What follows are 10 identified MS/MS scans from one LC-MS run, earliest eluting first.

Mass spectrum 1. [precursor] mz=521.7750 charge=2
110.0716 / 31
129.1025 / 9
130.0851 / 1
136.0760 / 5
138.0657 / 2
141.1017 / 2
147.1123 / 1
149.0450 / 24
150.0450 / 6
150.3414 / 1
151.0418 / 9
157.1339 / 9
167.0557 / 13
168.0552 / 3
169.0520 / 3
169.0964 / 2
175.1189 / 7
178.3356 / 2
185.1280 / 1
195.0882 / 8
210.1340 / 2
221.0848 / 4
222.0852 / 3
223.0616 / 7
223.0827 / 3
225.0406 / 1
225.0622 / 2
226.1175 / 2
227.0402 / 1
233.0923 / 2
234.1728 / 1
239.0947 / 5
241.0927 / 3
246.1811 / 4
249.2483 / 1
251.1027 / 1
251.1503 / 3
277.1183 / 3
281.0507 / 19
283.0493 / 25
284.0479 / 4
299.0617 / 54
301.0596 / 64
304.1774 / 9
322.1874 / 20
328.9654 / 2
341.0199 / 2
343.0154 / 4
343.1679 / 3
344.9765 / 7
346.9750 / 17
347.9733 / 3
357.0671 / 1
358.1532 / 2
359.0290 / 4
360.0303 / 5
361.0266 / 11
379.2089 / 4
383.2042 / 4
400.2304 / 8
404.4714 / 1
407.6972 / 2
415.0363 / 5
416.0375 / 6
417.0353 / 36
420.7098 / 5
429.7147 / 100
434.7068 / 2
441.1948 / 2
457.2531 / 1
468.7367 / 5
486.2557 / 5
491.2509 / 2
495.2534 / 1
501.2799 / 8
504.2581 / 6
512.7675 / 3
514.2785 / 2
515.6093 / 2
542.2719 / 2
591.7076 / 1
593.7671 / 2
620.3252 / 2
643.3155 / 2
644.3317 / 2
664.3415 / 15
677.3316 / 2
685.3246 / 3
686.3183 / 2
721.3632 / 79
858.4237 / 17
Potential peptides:
1. ALHGYTPQR, firm
Modified residues: none
Calculated mass: 1041.5356 Da
What each peak is: 429.7147 (y7++) | 721.3632 (y6) | 110.0716 (H immonium) | 322.1874 (b3) | 858.4237 (y7) | 664.3415 (y5) | 157.1339 (a2) | 304.1774 (b3-H2O) | 501.2799 (y4) | 400.2304 (y3) | 195.0882 (int. HG) | 175.1189 (y1) | 136.0760 (Y immonium) | 486.2557 (y8++) | 420.7098 (y7-H2O++) | 379.2089 (b4) | 383.2042 (y3-NH3) | 251.1503 (int. LH) | 512.7675 (prec-H2O++) | 358.1532 (int. HGY) | 226.1175 (int. PQ) | 514.2785 (a5) | 542.2719 (b5) | 643.3155 (b6) | 185.1280 (b2)

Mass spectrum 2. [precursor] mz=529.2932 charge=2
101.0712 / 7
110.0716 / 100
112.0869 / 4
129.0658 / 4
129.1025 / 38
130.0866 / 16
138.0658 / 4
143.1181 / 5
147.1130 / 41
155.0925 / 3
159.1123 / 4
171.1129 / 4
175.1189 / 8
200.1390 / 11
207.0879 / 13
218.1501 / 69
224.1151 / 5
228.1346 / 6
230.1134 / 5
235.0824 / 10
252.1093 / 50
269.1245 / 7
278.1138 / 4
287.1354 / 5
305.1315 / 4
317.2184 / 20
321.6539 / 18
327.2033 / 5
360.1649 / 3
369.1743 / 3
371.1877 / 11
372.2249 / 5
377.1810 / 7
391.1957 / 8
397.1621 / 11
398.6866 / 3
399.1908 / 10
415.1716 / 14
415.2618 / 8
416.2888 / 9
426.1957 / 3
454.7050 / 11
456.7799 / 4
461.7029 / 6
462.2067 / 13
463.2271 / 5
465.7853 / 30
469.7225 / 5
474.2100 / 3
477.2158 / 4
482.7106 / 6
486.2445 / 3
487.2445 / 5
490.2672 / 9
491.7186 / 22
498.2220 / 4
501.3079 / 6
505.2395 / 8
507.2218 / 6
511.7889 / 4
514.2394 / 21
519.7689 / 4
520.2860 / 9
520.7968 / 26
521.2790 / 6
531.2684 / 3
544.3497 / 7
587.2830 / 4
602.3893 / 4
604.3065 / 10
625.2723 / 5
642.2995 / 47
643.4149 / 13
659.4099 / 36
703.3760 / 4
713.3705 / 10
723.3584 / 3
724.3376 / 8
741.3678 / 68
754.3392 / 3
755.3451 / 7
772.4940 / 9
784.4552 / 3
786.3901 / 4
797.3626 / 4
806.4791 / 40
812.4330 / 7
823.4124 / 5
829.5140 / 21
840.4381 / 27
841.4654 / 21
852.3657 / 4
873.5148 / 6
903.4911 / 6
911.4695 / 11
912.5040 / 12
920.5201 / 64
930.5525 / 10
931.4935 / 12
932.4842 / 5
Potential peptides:
1. HNYVQVVAK, firm
Modified residues: none
Calculated mass: 1056.5716 Da
What each peak is: 110.0716 (H immonium) | 218.1501 (y2) | 741.3678 (b6) | 920.5201 (y8) | 252.1093 (b2) | 642.2995 (b5) | 147.1130 (y1) | 806.4791 (y7) | 129.1025 (y1-H2O) | 840.4381 (b7) | 514.2394 (b4) | 317.2184 (y3) | 321.6539 (b5++) | 130.0866 (y1-NH3) | 415.1716 (b3) | 643.4149 (y6) | 371.1877 (b6++) | 200.1390 (y2-H2O) | 911.4695 (b8) | 397.1621 (b3-H2O) | 235.0824 (b2-NH3) | 713.3705 (a6) | 520.2860 (prec-H2O++) | 490.2672 (int. YVQV) | 416.2888 (y4) | 505.2395 (int. NYVQ) | 391.1957 (int. YVQ) | 724.3376 (b6-NH3) | 377.1810 (int. NYV) | 544.3497 (y5) | 101.0712 (Q immonium) | 903.4911 (y8-NH3) | 228.1346 (int. VQ) | 224.1151 (a2) | 327.2033 (int. VQV) | 823.4124 (b7-NH3) | 625.2723 (b5-NH3) | 143.1181 (int. VA-CO) | 278.1138 (int. NY) | 171.1129 (int. VA) | 723.3584 (b6-H2O) | 486.2445 (a4)

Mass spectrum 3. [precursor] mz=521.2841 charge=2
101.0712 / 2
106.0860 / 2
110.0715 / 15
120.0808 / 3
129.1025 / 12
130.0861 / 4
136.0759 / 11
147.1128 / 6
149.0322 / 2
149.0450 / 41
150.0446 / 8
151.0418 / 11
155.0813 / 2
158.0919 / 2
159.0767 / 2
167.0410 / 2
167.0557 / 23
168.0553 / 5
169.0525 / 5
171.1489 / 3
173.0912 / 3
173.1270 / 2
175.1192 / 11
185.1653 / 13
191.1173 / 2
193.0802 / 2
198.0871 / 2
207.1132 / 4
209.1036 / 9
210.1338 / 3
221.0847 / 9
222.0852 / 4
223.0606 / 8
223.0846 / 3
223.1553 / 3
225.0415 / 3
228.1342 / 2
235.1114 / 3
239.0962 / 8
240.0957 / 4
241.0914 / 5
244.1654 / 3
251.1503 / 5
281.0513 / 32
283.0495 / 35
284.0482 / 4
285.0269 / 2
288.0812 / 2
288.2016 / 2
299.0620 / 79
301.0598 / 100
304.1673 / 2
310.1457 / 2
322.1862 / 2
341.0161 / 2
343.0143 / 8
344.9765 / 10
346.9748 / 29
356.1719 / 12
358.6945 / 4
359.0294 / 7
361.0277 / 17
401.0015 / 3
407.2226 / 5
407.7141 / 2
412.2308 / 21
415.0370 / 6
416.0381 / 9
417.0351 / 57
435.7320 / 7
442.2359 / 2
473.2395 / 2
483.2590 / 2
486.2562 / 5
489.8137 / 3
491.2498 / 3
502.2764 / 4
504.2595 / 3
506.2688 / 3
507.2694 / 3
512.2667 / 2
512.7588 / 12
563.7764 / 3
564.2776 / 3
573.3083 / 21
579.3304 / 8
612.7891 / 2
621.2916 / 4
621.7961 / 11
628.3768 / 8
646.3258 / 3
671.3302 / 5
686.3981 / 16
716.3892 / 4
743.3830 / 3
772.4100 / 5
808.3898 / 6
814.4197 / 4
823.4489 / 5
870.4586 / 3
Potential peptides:
1. FAHLAQQAR, good
Modified residues: none
Calculated mass: 1040.5516 Da
What each peak is: 573.3083 (y5) | 412.2308 (y7++) | 686.3981 (y6) | 110.0715 (H immonium) | 356.1719 (b3) | 175.1192 (y1) | 823.4489 (y7) | 502.2764 (y4) | 120.0808 (F immonium) | 191.1173 (a2) | 158.0919 (y1-NH3) | 101.0712 (Q immonium)

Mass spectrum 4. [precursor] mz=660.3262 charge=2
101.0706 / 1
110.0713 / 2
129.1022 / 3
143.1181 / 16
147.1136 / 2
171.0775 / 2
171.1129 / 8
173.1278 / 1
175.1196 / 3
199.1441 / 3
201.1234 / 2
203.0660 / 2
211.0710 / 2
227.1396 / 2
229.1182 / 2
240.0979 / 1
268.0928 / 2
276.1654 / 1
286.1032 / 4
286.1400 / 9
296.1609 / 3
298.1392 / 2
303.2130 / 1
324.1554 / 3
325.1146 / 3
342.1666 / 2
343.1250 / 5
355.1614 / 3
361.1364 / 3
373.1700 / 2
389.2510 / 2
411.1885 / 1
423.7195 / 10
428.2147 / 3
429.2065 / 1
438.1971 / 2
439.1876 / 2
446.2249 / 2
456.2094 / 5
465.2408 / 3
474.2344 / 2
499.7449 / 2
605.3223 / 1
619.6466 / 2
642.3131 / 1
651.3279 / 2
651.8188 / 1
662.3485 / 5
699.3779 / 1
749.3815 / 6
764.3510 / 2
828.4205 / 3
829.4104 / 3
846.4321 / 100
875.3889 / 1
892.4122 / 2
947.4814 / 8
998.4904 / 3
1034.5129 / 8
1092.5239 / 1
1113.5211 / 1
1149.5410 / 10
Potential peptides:
1. GIDSTPSGSEITR, firm
Modified residues: none
Calculated mass: 1318.6365 Da
What each peak is: 846.4321 (y8) | 143.1181 (a2) | 423.7195 (y8++) | 1149.5410 (y11) | 286.1400 (b3) | 171.1129 (b2) | 947.4814 (y9) | 1034.5129 (y10) | 749.3815 (y7) | 662.3485 (y6) | 456.2094 (b5-H2O) | 465.2408 (y9-H2O++) | 828.4205 (y8-H2O) | 829.4104 (y8-NH3) | 175.1196 (y1) | 361.1364 (int. SGSE) | 355.1614 (b4-H2O) | 201.1234 (int. ID-CO) | 389.2510 (y3) | 229.1182 (int. ID) | 203.0660 (int. DS) | 373.1700 (b4) | 651.3279 (prec-H2O++) | 276.1654 (y2) | 605.3223 (y5) | 651.8188 (prec-NH3++)

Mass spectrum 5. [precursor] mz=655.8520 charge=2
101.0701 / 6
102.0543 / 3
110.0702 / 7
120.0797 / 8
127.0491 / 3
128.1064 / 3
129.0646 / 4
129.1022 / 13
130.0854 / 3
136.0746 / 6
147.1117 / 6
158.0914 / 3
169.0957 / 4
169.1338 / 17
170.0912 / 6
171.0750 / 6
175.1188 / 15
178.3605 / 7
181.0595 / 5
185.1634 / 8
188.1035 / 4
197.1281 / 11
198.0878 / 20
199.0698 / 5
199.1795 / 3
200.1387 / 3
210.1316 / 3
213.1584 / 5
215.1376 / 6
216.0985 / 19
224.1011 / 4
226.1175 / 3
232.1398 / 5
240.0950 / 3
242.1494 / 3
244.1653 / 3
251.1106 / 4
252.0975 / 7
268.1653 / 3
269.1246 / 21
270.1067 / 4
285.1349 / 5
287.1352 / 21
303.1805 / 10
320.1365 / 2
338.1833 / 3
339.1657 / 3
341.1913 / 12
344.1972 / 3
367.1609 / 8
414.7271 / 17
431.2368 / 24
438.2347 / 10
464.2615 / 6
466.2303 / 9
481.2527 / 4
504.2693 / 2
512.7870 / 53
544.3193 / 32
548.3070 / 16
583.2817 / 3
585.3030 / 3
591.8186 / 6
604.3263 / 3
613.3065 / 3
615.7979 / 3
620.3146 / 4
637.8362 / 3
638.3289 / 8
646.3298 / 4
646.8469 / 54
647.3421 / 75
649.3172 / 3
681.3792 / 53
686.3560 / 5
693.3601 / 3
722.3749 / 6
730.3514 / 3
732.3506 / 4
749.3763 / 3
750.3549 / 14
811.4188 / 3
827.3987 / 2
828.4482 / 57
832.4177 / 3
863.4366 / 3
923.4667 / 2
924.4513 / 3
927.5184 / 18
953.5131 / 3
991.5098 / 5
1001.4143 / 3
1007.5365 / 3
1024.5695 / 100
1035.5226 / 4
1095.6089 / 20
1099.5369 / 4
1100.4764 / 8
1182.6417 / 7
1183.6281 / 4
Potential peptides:
1. QSAPVFHIQAGR, firm
Modified residues: none
Calculated mass: 1309.6891 Da
What each peak is: 1024.5695 (y9) | 647.3421 (prec-NH3++) | 828.4482 (y7) | 646.8469 (prec-H2O++) | 681.3792 (y6) | 512.7870 (y9++) | 544.3193 (y5) | 431.2368 (y4) | 269.1246 (b3-H2O) | 287.1352 (b3) | 198.0878 (b2-H2O) | 1095.6089 (y10) | 216.0985 (b2) | 927.5184 (y8) | 169.1338 (int. PV-CO) | 414.7271 (y7++) | 548.3070 (y10++) | 175.1188 (y1) | 750.3549 (b7-NH3) | 341.1913 (y6++) | 197.1281 (int. PV) | 303.1805 (y3) | 466.2303 (b5-NH3) | 367.1609 (b4-NH3) | 120.0797 (F immonium) | 1182.6417 (y11) | 110.0702 (H immonium) | 591.8186 (y11++) | 464.2615 (y8++) | 101.0701 (a1) | 285.1349 (int. FH) | 199.0698 (b2-NH3) | 232.1398 (y2) | 991.5098 (b9-NH3) | 481.2527 (int. PVFH) | 270.1067 (b3-NH3) | 188.1035 (a2) | 169.0957 (int. AP) | 129.0646 (int. AG) | 1007.5365 (y9-NH3) | 158.0914 (y1-NH3) | 863.4366 (b8-NH3) | 613.3065 (b6-NH3) | 749.3763 (b7-H2O) | 344.1972 (int. PVF) | 811.4188 (y7-NH3) | 242.1494 (int. IQ) | 268.1653 (int. APV) | 504.2693 (y9-NH3++)

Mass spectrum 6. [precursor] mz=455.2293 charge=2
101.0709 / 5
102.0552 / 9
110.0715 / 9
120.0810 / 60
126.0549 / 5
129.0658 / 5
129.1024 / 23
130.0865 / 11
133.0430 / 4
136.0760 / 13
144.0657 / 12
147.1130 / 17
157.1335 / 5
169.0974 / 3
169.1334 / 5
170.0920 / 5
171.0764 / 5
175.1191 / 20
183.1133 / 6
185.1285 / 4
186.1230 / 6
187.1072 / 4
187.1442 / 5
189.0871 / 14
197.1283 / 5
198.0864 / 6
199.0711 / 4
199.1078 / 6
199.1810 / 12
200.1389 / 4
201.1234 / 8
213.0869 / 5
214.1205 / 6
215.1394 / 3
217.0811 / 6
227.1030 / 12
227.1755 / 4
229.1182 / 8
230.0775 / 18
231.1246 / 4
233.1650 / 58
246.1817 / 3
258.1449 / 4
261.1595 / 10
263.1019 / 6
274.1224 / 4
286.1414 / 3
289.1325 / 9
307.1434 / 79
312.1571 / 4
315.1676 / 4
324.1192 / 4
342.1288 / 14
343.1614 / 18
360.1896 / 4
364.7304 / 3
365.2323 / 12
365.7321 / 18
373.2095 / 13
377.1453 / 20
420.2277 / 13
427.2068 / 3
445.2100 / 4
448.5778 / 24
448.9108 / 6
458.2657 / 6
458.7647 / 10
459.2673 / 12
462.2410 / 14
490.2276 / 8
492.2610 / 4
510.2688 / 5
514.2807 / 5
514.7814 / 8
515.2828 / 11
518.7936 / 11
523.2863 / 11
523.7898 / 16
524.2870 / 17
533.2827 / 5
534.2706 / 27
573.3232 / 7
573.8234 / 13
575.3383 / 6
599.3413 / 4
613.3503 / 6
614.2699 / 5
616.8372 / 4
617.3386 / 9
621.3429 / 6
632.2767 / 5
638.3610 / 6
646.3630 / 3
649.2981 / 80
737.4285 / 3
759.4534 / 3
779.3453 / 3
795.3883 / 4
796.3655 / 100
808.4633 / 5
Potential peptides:
1. IFDNIC[Carbamidomethyl]K, firm
Modified residues: carbamidomethylation on C6
Calculated mass: 908.4426 Da
What each peak is: 796.3655 (y6) | 649.2981 (y5) | 307.1434 (y2) | 120.0810 (F immonium) | 233.1650 (a2) | 534.2706 (y4) | 129.1024 (y1-H2O) | 377.1453 (int. FDN) | 230.0775 (int. DN) | 343.1614 (int. DNI) | 147.1130 (y1) | 420.2277 (y3) | 130.0865 (y1-NH3) | 261.1595 (b2) | 289.1325 (y2-H2O) | 490.2276 (b4) | 263.1019 (int. FD) | 632.2767 (y5-NH3) | 133.0430 (C(cam) immonium) | 274.1224 (int. IC[Carbamidomethyl]) | 779.3453 (y6-NH3)
Further peaks fit a co-eluting peptide: DTLLDAVKHPEK (3+), giving 217.0811 (b2) | 373.2095 (y3) | 510.2688 (y4) | 638.3610 (y5) | 737.4285 (y6) | 808.4633 (y7)

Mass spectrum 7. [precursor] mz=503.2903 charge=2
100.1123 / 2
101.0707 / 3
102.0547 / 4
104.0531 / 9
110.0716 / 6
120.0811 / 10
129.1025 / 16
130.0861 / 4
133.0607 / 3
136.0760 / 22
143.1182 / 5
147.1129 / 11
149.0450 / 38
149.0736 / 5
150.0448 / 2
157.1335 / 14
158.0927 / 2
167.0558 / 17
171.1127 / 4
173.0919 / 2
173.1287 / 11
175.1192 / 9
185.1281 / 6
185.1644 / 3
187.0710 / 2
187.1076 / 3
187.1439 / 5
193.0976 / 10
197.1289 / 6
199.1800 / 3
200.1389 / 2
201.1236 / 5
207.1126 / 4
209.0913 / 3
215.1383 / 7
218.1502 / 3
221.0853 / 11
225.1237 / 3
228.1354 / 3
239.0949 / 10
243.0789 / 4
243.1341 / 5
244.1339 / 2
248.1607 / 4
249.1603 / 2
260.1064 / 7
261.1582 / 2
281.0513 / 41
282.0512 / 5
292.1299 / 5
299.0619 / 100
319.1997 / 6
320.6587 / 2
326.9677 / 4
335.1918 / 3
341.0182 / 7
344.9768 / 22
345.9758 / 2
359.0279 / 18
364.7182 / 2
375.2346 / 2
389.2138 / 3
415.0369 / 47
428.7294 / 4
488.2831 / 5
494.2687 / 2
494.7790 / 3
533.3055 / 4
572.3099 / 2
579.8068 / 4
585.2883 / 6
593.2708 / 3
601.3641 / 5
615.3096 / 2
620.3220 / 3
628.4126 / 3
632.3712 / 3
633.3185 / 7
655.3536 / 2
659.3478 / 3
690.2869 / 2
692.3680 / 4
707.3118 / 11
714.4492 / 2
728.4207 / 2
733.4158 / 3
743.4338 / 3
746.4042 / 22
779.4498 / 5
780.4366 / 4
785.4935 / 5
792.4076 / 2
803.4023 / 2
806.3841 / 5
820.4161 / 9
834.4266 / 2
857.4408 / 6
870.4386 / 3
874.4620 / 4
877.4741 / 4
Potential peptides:
1. GYAILVNQK, good
Modified residues: none
Calculated mass: 1004.5655 Da
What each peak is: 136.0760 (Y immonium) | 129.1025 (y1-H2O) | 147.1129 (y1) | 193.0976 (a2) | 292.1299 (b3) | 601.3641 (y5) | 785.4935 (y7) | 488.2831 (y4) | 130.0861 (y1-NH3) | 494.7790 (prec-NH3++) | 101.0707 (Q immonium) | 389.2138 (y3) | 714.4492 (y6)
Further peaks fit a co-eluting peptide: MQLEESLR (2+), giving 175.1192 (y1) | 260.1064 (b2) | 375.2346 (y3) | 633.3185 (y5) | 746.4042 (y6) | 874.4620 (y7)

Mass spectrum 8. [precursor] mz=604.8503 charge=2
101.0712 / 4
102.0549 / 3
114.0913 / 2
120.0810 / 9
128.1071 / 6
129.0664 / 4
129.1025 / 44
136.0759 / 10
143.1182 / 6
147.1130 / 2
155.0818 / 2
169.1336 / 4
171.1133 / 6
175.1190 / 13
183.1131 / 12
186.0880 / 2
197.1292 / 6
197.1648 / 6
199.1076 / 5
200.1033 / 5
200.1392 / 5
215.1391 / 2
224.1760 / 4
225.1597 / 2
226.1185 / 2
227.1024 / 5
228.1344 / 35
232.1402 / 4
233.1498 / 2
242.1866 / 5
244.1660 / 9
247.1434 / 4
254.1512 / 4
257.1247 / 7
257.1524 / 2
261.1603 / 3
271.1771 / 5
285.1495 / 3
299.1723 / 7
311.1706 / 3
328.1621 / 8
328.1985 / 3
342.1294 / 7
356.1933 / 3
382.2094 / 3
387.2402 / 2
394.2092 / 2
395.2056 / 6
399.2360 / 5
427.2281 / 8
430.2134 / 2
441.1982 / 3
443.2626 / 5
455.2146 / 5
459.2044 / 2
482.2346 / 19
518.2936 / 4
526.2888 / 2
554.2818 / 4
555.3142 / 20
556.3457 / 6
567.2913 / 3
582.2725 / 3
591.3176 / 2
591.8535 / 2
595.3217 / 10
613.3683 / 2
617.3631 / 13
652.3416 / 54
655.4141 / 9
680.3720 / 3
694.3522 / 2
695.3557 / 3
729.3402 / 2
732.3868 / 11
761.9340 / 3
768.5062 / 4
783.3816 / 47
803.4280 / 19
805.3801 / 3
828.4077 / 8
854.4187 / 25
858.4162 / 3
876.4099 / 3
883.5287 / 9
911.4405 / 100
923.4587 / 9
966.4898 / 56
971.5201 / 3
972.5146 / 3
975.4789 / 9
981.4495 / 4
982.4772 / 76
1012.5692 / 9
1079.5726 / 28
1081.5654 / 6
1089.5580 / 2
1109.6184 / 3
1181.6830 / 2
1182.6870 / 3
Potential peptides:
1. VPEDIVIAQPK, good
Modified residues: none
Calculated mass: 1207.6812 Da
What each peak is: 129.1025 (y1-H2O) | 555.3142 (y10++) | 244.1660 (y2) | 655.4141 (y6) | 883.5287 (y8) | 1012.5692 (y9) | 556.3457 (y5) | 197.1292 (b2) | 443.2626 (y4) | 169.1336 (a2) | 554.2818 (b5) | 101.0712 (Q immonium) | 768.5062 (y7) | 441.1982 (b4) | 102.0549 (E immonium) | 1109.6184 (y10) | 526.2888 (a5) | 147.1130 (y1)
Further peaks fit a co-eluting peptide: GAVAGAMGISYGR (2+), giving 129.0664 (b2) | 175.1190 (y1) | 228.1344 (b3) | 232.1402 (y2) | 299.1723 (b4) | 356.1933 (b5) | 395.2056 (y3) | 427.2281 (b6) | 482.2346 (y4) | 595.3217 (y5) | 652.3416 (y6) | 783.3816 (y7) | 854.4187 (y8) | 911.4405 (y9) | 982.4772 (y10)

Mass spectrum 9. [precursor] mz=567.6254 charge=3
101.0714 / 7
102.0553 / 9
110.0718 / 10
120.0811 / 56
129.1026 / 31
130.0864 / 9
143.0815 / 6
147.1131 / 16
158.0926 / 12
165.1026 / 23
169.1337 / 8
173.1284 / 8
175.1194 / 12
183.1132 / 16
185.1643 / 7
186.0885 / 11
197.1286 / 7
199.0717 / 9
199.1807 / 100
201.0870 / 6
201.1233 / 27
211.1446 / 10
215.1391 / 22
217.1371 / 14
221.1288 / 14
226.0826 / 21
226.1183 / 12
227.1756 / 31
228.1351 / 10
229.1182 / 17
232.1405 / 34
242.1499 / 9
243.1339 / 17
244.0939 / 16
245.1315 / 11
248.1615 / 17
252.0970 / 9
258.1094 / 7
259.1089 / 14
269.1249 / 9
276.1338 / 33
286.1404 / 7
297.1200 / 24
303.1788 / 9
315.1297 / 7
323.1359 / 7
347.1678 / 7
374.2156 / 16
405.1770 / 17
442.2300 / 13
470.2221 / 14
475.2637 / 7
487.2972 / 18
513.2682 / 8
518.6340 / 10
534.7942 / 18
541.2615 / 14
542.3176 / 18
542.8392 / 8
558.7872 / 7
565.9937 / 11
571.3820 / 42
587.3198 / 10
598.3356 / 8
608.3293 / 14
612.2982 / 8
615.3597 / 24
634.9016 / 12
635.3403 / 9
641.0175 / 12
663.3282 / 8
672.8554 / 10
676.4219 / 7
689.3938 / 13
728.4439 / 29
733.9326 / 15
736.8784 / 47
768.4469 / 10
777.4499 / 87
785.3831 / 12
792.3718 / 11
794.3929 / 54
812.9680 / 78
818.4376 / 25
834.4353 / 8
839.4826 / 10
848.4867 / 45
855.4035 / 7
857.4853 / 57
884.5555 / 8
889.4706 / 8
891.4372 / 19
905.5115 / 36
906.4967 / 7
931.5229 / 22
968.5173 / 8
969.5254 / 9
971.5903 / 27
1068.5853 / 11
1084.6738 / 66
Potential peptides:
1. LDGAEFHLETLKDGR, firm
Modified residues: none
Calculated mass: 1699.8529 Da
What each peak is: 120.0811 (F immonium) | 794.3929 (y14++) | 736.8784 (y13++) | 232.1405 (y2) | 201.1233 (a2) | 818.4376 (y7) | 931.5229 (y8) | 534.7942 (y9++) | 229.1182 (b2) | 244.0939 (int. DGA) | 608.3293 (y10++) | 689.3938 (y6) | 785.3831 (y14-H2O++) | 175.1194 (y1) | 158.0926 (y1-NH3) | 1068.5853 (y9) | 110.0718 (H immonium) | 672.8554 (y11++) | 102.0553 (E immonium) | 258.1094 (int. GAE) | 347.1678 (y3) | 475.2637 (y4) | 286.1404 (b3)
Further peaks fit a co-eluting peptide: FQELQLAAGR (2+), giving 276.1338 (b2) | 303.1788 (y3) | 374.2156 (y4) | 405.1770 (b3) | 487.2972 (y5) | 615.3597 (y6) | 728.4439 (y7) | 857.4853 (y8)

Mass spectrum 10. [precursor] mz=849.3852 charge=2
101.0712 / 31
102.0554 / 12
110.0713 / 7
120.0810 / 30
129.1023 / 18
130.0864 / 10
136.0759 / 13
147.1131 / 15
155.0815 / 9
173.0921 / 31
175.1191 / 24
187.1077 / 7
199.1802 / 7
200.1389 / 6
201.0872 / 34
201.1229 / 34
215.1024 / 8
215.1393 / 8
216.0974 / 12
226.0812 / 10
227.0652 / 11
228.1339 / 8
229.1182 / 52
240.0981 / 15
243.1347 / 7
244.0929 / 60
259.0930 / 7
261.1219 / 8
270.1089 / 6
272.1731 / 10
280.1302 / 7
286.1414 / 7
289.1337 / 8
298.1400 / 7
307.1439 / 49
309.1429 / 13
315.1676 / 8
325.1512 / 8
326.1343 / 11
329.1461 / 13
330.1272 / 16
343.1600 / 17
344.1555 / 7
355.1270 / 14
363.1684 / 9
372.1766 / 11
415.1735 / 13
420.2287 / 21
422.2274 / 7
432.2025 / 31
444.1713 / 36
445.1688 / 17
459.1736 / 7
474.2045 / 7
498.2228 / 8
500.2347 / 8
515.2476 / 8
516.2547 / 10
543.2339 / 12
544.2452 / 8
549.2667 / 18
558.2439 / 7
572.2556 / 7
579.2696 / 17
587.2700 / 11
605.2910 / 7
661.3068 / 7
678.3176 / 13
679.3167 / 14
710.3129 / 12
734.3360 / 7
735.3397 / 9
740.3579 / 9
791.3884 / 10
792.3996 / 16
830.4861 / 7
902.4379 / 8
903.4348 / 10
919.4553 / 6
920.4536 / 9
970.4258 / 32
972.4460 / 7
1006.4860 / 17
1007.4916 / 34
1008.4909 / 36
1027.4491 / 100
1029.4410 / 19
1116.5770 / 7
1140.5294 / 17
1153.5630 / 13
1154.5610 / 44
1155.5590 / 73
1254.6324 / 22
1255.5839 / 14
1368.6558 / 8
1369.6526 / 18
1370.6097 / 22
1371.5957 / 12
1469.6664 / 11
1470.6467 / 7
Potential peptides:
1. VEVDDIGPYMFPC[Carbamidomethyl]R, firm
Modified residues: carbamidomethylation on C13
Calculated mass: 1696.7589 Da
What each peak is: 1027.4491 (y8) | 229.1182 (b2) | 201.1229 (a2) | 970.4258 (y7) | 432.2025 (y3) | 120.0810 (F immonium) | 175.1191 (y1) | 1370.6097 (y11) | 579.2696 (y4) | 1140.5294 (y9) | 330.1272 (int. VDD) | 1255.5839 (y10) | 415.1735 (y3-NH3) | 136.0759 (Y immonium) | 102.0554 (E immonium) | 710.3129 (y5) | 1469.6664 (y12) | 735.3397 (y12++) | 286.1414 (int. DIG) | 459.1736 (int. EVDD) | 558.2439 (b5)
Further peaks fit a co-eluting peptide: AEQDVFSQLEEIC[Carbamidomethyl]K (2+), giving 147.1131 (y1) | 201.0872 (b2) | 307.1439 (y2) | 329.1461 (b3) | 420.2287 (y3) | 444.1713 (b4) | 549.2667 (y4) | 678.3176 (y5) | 919.4553 (y7) | 1006.4860 (y8) | 1153.5630 (y9)

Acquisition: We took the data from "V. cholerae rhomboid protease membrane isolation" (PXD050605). organism=Vibrio cholerae O1 biovar El Tor str. N16961. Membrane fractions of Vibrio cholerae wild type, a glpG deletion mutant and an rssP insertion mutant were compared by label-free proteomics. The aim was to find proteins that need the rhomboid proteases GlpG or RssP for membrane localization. Cells lysed by French Press, membranes pelleted by ultracentrifugation, SDS-PAGE gel cut into 10 bands, in-gel trypsin digestion, nanoLC-MS/MS on Orbitrap Fusion Lumos, data-dependent acquisition. Experimental condition: strain: N16961; material: membrane fraction; fraction: gel band 10. Proteins were cut into peptides with trypsin. Instrument | Orbitrap Fusion Lumos.